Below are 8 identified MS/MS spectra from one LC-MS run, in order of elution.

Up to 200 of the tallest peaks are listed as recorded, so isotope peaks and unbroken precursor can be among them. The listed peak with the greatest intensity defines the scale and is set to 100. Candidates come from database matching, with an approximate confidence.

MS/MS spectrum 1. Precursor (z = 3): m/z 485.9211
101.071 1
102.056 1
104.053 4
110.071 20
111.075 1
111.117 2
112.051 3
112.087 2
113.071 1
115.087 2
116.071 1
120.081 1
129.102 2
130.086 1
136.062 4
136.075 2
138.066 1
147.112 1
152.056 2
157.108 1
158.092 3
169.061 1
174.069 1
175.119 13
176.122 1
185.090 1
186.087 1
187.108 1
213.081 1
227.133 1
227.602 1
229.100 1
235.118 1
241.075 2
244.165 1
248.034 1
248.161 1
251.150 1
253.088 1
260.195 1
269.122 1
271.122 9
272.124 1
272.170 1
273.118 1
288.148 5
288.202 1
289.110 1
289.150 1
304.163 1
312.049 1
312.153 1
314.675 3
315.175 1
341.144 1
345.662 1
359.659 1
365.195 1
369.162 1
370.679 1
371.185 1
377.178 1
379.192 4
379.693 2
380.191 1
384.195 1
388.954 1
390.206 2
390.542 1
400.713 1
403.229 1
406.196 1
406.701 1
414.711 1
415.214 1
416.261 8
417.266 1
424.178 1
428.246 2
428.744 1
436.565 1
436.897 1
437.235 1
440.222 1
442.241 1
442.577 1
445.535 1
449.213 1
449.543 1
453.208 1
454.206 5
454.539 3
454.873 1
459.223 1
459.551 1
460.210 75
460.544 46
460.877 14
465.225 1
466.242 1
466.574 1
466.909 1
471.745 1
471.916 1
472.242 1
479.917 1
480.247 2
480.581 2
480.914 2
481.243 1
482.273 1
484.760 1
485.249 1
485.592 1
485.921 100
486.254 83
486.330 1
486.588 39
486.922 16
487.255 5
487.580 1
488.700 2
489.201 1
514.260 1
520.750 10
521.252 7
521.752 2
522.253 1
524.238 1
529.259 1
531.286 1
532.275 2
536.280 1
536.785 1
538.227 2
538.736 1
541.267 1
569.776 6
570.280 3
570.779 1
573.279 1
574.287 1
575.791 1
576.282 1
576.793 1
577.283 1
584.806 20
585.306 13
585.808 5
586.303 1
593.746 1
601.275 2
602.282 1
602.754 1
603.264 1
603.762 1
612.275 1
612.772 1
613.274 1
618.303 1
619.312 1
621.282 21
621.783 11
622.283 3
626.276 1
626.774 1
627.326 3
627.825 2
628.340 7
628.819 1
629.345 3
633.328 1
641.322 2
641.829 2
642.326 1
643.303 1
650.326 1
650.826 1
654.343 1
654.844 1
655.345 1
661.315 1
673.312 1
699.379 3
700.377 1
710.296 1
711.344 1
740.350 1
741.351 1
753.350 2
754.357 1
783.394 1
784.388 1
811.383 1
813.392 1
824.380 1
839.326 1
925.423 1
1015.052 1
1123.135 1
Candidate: MRPSERAPDQLR
Assignment confidence: 0.99
PTMs: none; Molecular formula: C59H102N22O19S; Error: +0.2 ppm; Explained intensity: 57%; Order not shown by the fragments: S4-E5
Peak labels:
  101.071 imm(Q)
  102.056 imm(E)
  104.053 imm(M)
  112.087 imm(R-NH3)
  157.108 y1-H2O
  158.092 y1-NH3
  175.119 y1
  176.122 y1 isotope
  271.122 b2-NH3
  272.124 b2-NH3 isotope
  288.148 b2
  288.202 y2
  289.150 b2 isotope
  314.675 y5^2
  315.175 y5^2 isotope
  341.144 internal PDQ
  370.679 b6-NH3^2
  379.192 b6^2
  379.693 b6^2 isotope
  380.191 b6^2 2nd isotope
  390.206 y10^3
  390.542 y10^3 isotope
  406.196 b7-NH3^2
  406.701 b7-NH3^2 isotope
  414.711 b7^2
  415.214 b7^2 isotope
  416.261 y3
  417.266 y3 isotope
  428.246 y7^2
  428.744 y7^2 isotope
  440.222 internal RAPD
  442.241 y11^3
  442.577 y11^3 isotope
  479.917 p-H2O^3
  480.247 p-NH3^3
  480.581 p-NH3^3 isotope
  480.914 p-NH3^3 2nd isotope
  481.243 p-NH3^3 3rd isotope
  485.921 p^3
  486.254 p^3 isotope
  486.588 p^3 2nd isotope
  486.922 p^3 3rd isotope
  514.260 y4-NH3
  520.750 b9^2
  521.252 b9^2 isotope
  521.752 b9^2 2nd isotope
  522.253 b9^2 3rd isotope
  531.286 y4
  536.280 y9^2
  536.785 y9^2 isotope
  573.279 a5
  584.806 y10^2
  585.306 y10^2 isotope
  585.808 y10^2 2nd isotope
  601.275 b5
  602.282 b5 isotope
  628.340 y5
  629.345 y5 isotope
  641.322 b11^2
  641.829 b11^2 isotope
  642.326 b11^2 2nd isotope
  654.343 y11-NH3^2
  654.844 y11-NH3^2 isotope
  655.345 y11-NH3^2 2nd isotope
  699.379 y6
  700.377 y6 isotope
  740.350 b6-NH3
  741.351 b6-NH3 isotope
  811.383 b7-NH3

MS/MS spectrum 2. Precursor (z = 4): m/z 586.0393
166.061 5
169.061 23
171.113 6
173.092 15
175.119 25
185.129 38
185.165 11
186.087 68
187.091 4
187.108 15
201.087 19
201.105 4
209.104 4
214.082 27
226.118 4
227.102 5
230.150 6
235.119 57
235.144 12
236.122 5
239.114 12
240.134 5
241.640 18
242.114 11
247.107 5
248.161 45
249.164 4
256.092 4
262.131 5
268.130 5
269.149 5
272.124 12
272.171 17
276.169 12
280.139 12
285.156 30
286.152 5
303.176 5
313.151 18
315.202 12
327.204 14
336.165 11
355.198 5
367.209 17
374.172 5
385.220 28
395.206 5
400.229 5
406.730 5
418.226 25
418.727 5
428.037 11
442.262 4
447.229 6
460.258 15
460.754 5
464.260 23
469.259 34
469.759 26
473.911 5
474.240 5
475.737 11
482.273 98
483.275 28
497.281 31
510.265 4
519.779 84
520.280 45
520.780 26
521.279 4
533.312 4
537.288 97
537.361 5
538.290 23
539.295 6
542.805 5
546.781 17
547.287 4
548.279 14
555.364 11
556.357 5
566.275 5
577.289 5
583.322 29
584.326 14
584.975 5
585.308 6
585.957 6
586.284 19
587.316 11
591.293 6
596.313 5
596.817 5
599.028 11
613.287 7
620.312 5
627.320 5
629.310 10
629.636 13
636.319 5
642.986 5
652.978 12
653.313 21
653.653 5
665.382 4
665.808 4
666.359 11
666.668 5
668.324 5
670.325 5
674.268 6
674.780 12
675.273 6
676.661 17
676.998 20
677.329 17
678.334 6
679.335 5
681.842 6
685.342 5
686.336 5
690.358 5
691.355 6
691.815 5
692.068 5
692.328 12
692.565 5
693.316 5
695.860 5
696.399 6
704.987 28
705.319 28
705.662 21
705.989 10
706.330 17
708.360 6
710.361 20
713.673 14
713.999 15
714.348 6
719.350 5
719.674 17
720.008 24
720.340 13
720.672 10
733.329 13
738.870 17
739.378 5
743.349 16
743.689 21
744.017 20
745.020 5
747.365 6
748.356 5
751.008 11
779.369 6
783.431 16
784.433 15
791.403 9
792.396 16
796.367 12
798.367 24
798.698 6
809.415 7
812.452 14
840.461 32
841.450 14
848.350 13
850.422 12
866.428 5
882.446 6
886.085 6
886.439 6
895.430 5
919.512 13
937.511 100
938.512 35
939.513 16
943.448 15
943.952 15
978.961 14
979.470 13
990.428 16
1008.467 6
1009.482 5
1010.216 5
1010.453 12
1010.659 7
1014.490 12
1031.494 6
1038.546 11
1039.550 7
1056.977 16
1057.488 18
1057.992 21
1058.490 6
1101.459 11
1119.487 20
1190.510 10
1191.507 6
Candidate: LAEAADAFGRGEDPEFKPHGAR
Assignment confidence: 0.99
PTMs: none; Molecular formula: C102H153N31O33; Error: +1.4 ppm; Explained intensity: 27%; Order not shown by the fragments: D6-A7, F8-R10, G11-E12, P14-E15, P18-H19, G20-A21
Peak labels:
  175.119 y1
  185.129 b2
  269.149 y5^2
  272.124 internal AEA
  286.152 y3-NH3
  303.176 y3
  374.172 internal PEF
  406.730 y7^2
  519.779 y9^2
  520.280 y9^2 isotope
  520.780 y9^2 2nd isotope
  521.279 y9^2 3rd isotope
  537.288 y5
  538.290 y5 isotope
  539.295 y5 2nd isotope
  577.289 y10^2
  629.310 y17^3
  652.978 y18^3
  653.313 y18^3 isotope
  653.653 y18^3 2nd isotope
  665.382 y6
  670.325 y12^2
  676.661 y19^3
  676.998 y19^3 isotope
  677.329 y19^3 2nd isotope
  691.815 b14-H2O^2
  719.674 y20^3
  720.008 y20^3 isotope
  720.340 y20^3 2nd isotope
  720.672 y20^3 3rd isotope
  743.349 y21^3
  743.689 y21^3 isotope
  744.017 y21^3 2nd isotope
  812.452 y7
  850.422 y15^2
  943.448 y17^2
  943.952 y17^2 isotope
  978.961 y18^2
  979.470 y18^2 isotope
  1014.490 y19^2
  1038.546 y9
  1039.550 y9 isotope

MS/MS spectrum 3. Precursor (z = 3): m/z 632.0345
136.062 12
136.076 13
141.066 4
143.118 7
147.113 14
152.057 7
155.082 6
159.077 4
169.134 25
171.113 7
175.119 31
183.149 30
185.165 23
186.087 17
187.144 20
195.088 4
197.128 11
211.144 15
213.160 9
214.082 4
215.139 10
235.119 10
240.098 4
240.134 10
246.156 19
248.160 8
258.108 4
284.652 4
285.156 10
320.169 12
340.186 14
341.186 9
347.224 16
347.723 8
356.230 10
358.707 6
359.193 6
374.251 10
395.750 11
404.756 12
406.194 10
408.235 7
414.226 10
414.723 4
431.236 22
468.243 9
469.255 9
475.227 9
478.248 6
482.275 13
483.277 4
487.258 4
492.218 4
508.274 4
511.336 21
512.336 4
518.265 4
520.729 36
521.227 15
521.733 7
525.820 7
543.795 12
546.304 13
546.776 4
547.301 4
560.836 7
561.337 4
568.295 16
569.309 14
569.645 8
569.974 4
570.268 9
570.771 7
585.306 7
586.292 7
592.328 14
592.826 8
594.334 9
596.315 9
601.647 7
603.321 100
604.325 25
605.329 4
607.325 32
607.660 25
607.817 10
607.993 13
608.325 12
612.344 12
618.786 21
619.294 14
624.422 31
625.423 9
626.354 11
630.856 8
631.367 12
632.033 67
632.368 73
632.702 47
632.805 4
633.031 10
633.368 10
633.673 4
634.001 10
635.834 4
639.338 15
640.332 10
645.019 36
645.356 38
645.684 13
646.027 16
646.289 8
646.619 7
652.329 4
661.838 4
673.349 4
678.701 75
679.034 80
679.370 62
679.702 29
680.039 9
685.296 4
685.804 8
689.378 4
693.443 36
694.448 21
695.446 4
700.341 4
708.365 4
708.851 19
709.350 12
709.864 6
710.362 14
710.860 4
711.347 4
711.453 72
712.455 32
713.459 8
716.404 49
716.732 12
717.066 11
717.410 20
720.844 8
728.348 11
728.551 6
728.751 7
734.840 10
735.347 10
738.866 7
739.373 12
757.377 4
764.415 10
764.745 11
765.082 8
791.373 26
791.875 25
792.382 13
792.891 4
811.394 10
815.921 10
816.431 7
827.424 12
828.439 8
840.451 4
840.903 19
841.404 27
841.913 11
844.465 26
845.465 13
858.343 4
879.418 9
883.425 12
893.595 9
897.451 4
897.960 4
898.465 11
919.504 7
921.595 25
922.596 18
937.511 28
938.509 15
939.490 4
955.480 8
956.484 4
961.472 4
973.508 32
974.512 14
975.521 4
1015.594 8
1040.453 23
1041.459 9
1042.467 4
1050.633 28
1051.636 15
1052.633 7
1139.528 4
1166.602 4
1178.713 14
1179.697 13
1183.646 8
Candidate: RVVGVLSPIEQLGGDRAK
Assignment confidence: 0.99
PTMs: none; Molecular formula: C82H144N26O25; Error: +1.1 ppm; Explained intensity: 37%; Order not shown by the fragments: R1-V5, G14-D15, R16-A17
Peak labels:
  147.113 y1
  340.186 internal PIE
  347.224 b7-H2O^2
  347.723 b7-H2O^2 isotope
  356.230 b7^2
  358.707 y7^2
  374.251 y3
  395.750 b8-H2O^2
  404.756 b8^2
  414.226 y8-NH3^2
  468.243 internal PIEQ
  478.248 y9-H2O^2
  487.258 y9^2
  511.336 b5
  512.336 b5 isotope
  525.820 b10^2
  543.795 y10^2
  546.304 y5
  585.306 y6-H2O
  586.292 y6-NH3
  592.328 y11^2
  592.826 y11^2 isotope
  603.321 y6
  604.325 y6 isotope
  605.329 y6 2nd isotope
  624.422 b6
  625.423 b6 isotope
  626.354 p-NH3^3
  632.033 p^3
  632.368 p^3 isotope
  632.702 p^3 2nd isotope
  633.031 p^3 3rd isotope
  693.443 b7-H2O
  694.448 b7-H2O isotope
  695.446 b7-H2O 2nd isotope
  711.453 b7
  712.455 b7 isotope
  713.459 b7 2nd isotope
  716.404 y7
  717.410 y7 isotope
  844.465 y8
  845.465 y8 isotope
  893.595 a9
  921.595 b9
  922.596 b9 isotope
  973.508 y9
  974.512 y9 isotope
  975.521 y9 2nd isotope
  1050.633 b10
  1051.636 b10 isotope
  1052.633 b10 2nd isotope
  1183.646 y11

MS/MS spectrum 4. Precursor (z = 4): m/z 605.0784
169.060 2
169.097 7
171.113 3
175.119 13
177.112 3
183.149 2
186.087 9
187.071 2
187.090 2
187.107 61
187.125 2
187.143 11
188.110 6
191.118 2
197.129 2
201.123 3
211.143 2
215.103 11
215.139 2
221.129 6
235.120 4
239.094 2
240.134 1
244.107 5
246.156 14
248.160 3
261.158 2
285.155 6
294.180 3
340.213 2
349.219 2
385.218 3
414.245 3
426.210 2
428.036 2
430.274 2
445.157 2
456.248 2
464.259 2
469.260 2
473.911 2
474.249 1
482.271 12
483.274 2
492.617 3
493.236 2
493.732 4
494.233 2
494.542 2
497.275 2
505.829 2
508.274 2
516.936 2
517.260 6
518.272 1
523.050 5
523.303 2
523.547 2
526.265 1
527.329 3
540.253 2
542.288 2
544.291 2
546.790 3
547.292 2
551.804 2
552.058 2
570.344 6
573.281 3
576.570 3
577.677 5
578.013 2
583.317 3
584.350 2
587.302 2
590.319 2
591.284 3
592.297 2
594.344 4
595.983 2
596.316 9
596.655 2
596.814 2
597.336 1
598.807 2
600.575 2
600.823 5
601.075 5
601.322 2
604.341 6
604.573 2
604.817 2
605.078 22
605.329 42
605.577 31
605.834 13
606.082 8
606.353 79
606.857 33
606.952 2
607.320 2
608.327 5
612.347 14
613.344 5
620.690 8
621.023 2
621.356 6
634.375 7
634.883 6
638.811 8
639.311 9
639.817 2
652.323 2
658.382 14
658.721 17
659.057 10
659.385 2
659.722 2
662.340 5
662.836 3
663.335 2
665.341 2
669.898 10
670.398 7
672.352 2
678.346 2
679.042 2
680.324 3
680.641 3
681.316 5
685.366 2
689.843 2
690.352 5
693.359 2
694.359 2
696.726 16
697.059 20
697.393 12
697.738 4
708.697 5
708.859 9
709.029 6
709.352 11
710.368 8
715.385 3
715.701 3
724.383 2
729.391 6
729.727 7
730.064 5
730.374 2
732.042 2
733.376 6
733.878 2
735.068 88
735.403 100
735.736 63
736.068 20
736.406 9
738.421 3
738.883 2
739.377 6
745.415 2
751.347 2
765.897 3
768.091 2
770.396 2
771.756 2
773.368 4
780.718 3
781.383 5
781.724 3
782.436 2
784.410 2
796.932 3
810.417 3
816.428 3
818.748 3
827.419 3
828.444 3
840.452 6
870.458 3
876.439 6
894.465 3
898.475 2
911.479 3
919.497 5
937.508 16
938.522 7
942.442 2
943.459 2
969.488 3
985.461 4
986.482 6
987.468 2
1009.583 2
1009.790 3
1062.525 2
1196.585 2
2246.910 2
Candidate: DVDDLERVHAQELTRIPGVVR
Assignment confidence: 0.99
PTMs: none; Molecular formula: C103H173N33O34; Error: +0.9 ppm; Explained intensity: 51%; Order not shown by the fragments: R7-V8, L13-I16, G18-V19
Peak labels:
  175.119 y1
  183.149 internal IP-CO
  187.107 a2
  187.143 internal LT-CO
  188.110 a2 isotope
  197.129 internal LT-H2O
  211.143 internal IP
  215.103 b2
  215.139 internal LT
  385.218 internal ERV
  430.274 y4
  445.157 b4
  492.617 y13^3
  505.829 y9^2
  527.329 y5
  540.253 b9^2
  570.344 y10^2
  577.677 y15^3
  578.013 y15^3 isotope
  600.575 p-H2O^4
  600.823 p-NH3^4
  601.075 p-NH3^4 isotope
  601.322 p-NH3^4 2nd isotope
  605.078 p^4
  605.329 p^4 isotope
  605.577 p^4 2nd isotope
  605.834 p^4 3rd isotope
  620.690 y16^3
  621.023 y16^3 isotope
  634.375 y11^2
  634.883 y11^2 isotope
  658.382 y17^3
  658.721 y17^3 isotope
  659.057 y17^3 2nd isotope
  669.898 y12^2
  670.398 y12^2 isotope
  696.726 y18^3
  697.059 y18^3 isotope
  697.393 y18^3 2nd isotope
  715.385 b19^3
  735.068 y19^3
  735.403 y19^3 isotope
  735.736 y19^3 2nd isotope
  736.068 y19^3 3rd isotope
  738.421 y13^2
  768.091 y20^3
  942.442 b8

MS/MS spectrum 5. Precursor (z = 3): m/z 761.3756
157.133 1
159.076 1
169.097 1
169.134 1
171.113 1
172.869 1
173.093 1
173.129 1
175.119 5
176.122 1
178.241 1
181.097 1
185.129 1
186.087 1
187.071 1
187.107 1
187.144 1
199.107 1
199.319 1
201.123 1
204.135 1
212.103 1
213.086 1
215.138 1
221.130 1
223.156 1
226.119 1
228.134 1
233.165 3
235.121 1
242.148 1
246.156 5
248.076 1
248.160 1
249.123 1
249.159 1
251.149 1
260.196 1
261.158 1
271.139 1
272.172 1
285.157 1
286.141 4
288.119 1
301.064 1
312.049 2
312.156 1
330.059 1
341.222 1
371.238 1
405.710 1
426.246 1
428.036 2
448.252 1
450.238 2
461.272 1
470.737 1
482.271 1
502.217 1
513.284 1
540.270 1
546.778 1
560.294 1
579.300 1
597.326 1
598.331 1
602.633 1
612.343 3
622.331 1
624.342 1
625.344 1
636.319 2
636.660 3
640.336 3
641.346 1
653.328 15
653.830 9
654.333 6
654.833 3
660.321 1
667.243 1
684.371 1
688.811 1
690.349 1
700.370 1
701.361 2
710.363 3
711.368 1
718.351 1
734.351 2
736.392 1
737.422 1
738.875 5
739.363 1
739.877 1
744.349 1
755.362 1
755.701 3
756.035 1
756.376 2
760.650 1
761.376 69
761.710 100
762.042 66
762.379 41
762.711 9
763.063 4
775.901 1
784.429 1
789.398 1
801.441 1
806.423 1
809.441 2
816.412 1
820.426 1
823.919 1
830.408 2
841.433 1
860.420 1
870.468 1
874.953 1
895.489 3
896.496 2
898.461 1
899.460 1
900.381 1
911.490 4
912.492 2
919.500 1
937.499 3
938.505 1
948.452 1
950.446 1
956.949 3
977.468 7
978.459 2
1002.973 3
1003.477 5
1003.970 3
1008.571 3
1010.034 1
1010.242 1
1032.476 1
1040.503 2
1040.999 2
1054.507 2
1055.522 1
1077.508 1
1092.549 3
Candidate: LFSEATRGDGERFWMQPVR
Assignment confidence: 0.90
PTMs: none; Molecular formula: C101H152N30O29S; Error: -0.5 ppm; Explained intensity: 66%; Order not shown by the fragments: L1-F2, S3-R7, G8-D9, G10-E11, W14-Q16, P17-V18
Peak labels:
  175.119 y1
  176.122 y1 isotope
  233.165 a2
  261.158 b2
  288.119 internal SEA
  371.238 y3
  482.271 y4-NH3
  560.294 y8^2
  653.328 y10^2
  653.830 y10^2 isotope
  654.333 y10^2 2nd isotope
  654.833 y10^2 3rd isotope
  660.321 b12^2
  739.363 y12^2
  755.362 p-H2O^3
  755.701 p-NH3^3
  756.035 p-NH3^3 isotope
  761.376 p^3
  761.710 p^3 isotope
  762.042 p^3 2nd isotope
  762.379 p^3 3rd isotope
  816.412 y6
  977.468 b9
  1002.973 y17-NH3^2
  1003.477 y17-NH3^2 isotope
  1003.970 y17-NH3^2 2nd isotope
  1054.507 b18^2

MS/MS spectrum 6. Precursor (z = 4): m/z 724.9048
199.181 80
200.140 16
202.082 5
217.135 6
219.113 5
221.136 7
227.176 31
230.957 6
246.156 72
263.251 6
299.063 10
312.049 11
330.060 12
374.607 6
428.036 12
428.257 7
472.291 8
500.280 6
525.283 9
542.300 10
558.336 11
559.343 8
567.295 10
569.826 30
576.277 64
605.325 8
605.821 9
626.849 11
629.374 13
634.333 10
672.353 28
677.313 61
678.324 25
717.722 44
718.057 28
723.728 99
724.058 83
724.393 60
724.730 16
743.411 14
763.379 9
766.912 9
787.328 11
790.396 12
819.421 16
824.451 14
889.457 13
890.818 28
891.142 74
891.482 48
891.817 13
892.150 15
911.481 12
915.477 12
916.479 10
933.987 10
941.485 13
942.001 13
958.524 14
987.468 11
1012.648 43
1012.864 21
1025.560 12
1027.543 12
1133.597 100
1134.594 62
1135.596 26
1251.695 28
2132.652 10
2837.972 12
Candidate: LINSLRPTIGGELEAAKPFVLTGSADAR
Assignment confidence: 0.90
PTMs: none; Molecular formula: C128H214N36O40; Error: +2.9 ppm; Explained intensity: 39%; Order not shown by the fragments: N3-S4, L5-E12, E14-K17, P18-F19, G23-D26, A27-R28
Peak labels:
  199.181 a2
  200.140 internal AK
  202.082 internal NS
  227.176 b2
  246.156 y2
  428.257 b4
  472.291 internal KPFV
  567.295 y11^2
  576.277 y6
  677.313 y7
  766.912 y15^2
  790.396 y8
  889.457 y9
  890.818 y26^3
  1133.597 y11
  1134.594 y11 isotope
  1135.596 y11 2nd isotope
  1251.695 b12

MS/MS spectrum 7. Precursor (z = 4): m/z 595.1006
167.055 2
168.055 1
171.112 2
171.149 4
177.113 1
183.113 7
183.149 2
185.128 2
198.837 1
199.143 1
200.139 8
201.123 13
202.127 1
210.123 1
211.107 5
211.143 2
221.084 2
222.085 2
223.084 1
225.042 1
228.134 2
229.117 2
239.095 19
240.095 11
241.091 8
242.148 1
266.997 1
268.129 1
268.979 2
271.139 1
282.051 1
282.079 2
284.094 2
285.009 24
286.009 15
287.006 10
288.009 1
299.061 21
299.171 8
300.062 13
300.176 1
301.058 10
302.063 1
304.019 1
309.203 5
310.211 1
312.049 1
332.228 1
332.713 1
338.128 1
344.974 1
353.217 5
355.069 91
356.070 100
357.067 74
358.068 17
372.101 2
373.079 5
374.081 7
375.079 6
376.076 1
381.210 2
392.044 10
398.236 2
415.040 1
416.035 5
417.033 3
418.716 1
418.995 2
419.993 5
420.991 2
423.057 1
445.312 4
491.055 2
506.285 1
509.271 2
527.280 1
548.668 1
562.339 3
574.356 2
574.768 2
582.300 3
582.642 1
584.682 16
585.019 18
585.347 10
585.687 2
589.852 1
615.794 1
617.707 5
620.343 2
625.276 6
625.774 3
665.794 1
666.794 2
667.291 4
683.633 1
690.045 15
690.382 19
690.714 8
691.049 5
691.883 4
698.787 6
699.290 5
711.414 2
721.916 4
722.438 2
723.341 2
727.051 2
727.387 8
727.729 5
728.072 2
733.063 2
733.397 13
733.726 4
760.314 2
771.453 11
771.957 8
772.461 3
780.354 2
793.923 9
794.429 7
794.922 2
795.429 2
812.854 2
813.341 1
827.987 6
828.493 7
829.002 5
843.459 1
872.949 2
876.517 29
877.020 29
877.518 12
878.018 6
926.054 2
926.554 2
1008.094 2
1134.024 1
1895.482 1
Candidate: EVGLQVPLVVRLEGTNVELGKK
Assignment confidence: 0.90
PTMs: none; Molecular formula: C106H185N29O32; Error: -0.3 ppm; Explained intensity: 21%; Order not shown by the fragments: E1-V2, G3-Q5, V10-V17, G20-K22
Peak labels:
  201.123 a2
  202.127 a2 isotope
  211.107 b2-H2O
  229.117 b2
  268.129 b3-H2O
  332.228 y3
  381.210 b4-H2O
  445.312 y4
  509.271 b5-H2O
  527.280 b5
  574.356 y5
  584.682 y16^3
  585.019 y16^3 isotope
  617.707 y17^3
  721.916 y13^2
  771.453 y14^2
  771.957 y14^2 isotope
  772.461 y14^2 2nd isotope
  827.987 y15^2
  828.493 y15^2 isotope
  829.002 y15^2 2nd isotope
  876.517 y16^2
  877.020 y16^2 isotope
  877.518 y16^2 2nd isotope
  878.018 y16^2 3rd isotope
  926.054 y17^2
  926.554 y17^2 isotope

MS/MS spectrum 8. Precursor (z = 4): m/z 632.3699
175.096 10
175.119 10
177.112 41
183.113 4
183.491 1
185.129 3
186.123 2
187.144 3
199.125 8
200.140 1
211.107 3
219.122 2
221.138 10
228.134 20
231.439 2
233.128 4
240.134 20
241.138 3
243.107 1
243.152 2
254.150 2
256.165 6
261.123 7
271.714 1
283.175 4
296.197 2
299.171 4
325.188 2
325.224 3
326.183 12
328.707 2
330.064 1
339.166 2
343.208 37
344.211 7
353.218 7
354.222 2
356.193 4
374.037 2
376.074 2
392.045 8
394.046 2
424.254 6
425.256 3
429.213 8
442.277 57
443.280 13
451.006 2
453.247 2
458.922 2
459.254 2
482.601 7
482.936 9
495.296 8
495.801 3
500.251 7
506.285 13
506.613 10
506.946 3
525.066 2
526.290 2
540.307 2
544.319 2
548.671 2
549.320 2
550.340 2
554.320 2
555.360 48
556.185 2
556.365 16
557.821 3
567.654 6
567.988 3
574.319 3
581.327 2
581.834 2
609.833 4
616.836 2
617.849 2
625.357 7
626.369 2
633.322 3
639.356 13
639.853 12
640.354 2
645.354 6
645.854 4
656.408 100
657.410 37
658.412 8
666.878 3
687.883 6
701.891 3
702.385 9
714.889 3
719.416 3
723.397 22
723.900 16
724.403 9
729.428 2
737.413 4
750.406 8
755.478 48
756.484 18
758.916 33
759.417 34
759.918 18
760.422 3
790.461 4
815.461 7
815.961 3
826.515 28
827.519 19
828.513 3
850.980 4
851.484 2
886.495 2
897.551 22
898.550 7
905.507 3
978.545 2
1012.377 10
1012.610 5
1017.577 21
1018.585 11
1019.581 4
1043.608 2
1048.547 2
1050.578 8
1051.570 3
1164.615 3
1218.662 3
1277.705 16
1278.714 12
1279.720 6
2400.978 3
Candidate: LNAGLAVAHGLPYPAALAAVTLVPAR
Assignment confidence: 0.99
PTMs: none; Molecular formula: C117H192N32O30; Error: +0.9 ppm; Explained intensity: 74%; Order not shown by the fragments: L1-N2, L5-L11, P24-A25
Peak labels:
  175.119 y1
  185.129 internal LA
  200.140 a2
  211.107 b2-NH3
  228.134 b2
  233.128 internal PY-CO
  240.134 internal PAA
  241.138 internal PAA isotope
  243.107 internal NAG
  256.165 internal AAL
  261.123 internal PY
  299.171 b3
  326.183 y3-NH3
  328.707 y6^2
  339.166 b4-NH3
  343.208 y3
  344.211 y3 isotope
  353.218 internal PAAL
  354.222 internal PAAL isotope
  356.193 b4
  424.254 internal PAALA
  425.256 internal PAALA isotope
  429.213 internal PYPA
  442.277 y4
  443.280 y4 isotope
  495.296 internal PAALAA
  500.251 internal PYPAA
  555.360 y5
  556.365 y5 isotope
  557.821 b12^2
  639.356 b13^2
  639.853 b13^2 isotope
  640.354 b13^2 2nd isotope
  656.408 y6
  657.410 y6 isotope
  658.412 y6 2nd isotope
  687.883 b14^2
  714.889 b15-NH3^2
  723.397 b15^2
  723.900 b15^2 isotope
  724.403 b15^2 2nd isotope
  750.406 b16-NH3^2
  755.478 y7
  756.484 y7 isotope
  758.916 b16^2
  759.417 b16^2 isotope
  759.918 b16^2 2nd isotope
  760.422 b16^2 3rd isotope
  815.461 b17^2
  815.961 b17^2 isotope
  826.515 y8
  827.519 y8 isotope
  850.980 b18^2
  851.484 b18^2 isotope
  886.495 b19^2
  897.551 y9
  898.550 y9 isotope
  1017.577 b11
  1018.585 b11 isotope
  1019.581 b11 2nd isotope
  1277.705 b13
  1278.714 b13 isotope
  1279.720 b13 2nd isotope

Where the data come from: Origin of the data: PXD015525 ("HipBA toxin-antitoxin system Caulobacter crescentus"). The biological source of the sample is Caulobacter vibrioides NA1000. Cells lysed by pressure disruption, TCA/acetone protein precipitation, Lys-C/trypsin digestion, SCX fractionation, Fe-IMAC phosphopeptide enrichment; nano-LC C18 reversed phase, Q Exactive data-dependent MS/MS, positive mode. Experimental condition: strain: NA1000; material: cells; genotype: wild type; time: exponential phase; medium: PYE; extract: SCX fraction, IMAC phosphopeptide enrichment. Protein cleavage by trypsin. The instrument in this experiment was Q Exactive; ions were fragmented by HCD.